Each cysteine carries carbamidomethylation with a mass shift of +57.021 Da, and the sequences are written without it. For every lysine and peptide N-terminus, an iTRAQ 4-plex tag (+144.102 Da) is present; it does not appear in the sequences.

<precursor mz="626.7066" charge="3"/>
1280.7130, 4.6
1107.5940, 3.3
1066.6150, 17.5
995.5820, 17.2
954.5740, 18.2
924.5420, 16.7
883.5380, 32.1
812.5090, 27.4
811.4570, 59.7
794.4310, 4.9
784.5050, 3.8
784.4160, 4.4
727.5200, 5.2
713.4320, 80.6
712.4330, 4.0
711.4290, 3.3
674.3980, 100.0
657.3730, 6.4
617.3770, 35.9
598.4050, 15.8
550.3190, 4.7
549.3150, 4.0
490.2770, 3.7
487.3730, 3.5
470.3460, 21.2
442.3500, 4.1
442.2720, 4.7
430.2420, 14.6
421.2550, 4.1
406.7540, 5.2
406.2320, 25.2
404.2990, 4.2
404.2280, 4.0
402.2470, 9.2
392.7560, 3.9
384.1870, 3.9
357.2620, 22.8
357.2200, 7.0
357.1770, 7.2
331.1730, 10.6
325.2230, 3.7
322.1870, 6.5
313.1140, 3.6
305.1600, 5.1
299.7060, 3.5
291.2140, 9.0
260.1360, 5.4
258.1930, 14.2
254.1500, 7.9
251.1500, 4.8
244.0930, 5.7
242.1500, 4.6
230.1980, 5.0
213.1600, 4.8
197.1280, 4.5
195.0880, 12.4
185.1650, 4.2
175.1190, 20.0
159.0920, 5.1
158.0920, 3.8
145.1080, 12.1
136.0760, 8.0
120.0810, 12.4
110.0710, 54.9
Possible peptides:
* LVLQDVAALHGPVVFR | 0.99
Mods: only the fixed ones
Molecular formula: C85[13C]3H144N23[15N]O21
Calculated mass: 1877.1009 Da
Cleavages seen: 14 of 15
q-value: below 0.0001
Protein: L-amino-acid oxidase (Il4i1, O09046)
Location: 415-430
Neutral mass: 1877.098 Da
Order not fixed by the main ion series: P12-V13
Peak annotations: 674.3980 is y6, 713.4320 is b5, 811.4570 is y7, 110.0710 is immonium H, 617.3770 is y5, 883.5380 is b7, 406.2320 is y7^2, 357.2620 is b2, 470.3460 is b3, 175.1190 is y1, 954.5740 is b8, 1066.6150 is y10, 995.5820 is y9, 924.5420 is y8, 598.4050 is b4, 258.1930 is b1, 195.0880 is internal HG, 120.0810 is immonium F, 145.1080 is cleaved tag, 254.1500 is internal GPV, 357.1770 is internal LQD, 322.1870 is y2, 657.3730 is y6-NH3, 244.0930 is internal QD, 305.1600 is y2-NH3, 230.1980 is a1, 794.4310 is y7-NH3, 251.1500 is internal LH, 213.1600 is internal VL, 242.1500 is internal LQ, 1280.7130 is y12, 197.1280 is internal PV, 185.1650 is internal VL-CO, 421.2550 is y3, 442.3500 is a3, 404.2280 is y3-NH3, 158.0920 is y1-NH3

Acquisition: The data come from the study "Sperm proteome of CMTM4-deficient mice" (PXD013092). Taxonomy: Mus musculus. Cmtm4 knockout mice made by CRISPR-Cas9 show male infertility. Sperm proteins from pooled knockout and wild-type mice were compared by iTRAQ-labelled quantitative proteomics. The sample: material: sperm; itraq mix: Cmtm4 knockout and wild type. Protease for the digest: trypsin. Which instrument? Q Exactive.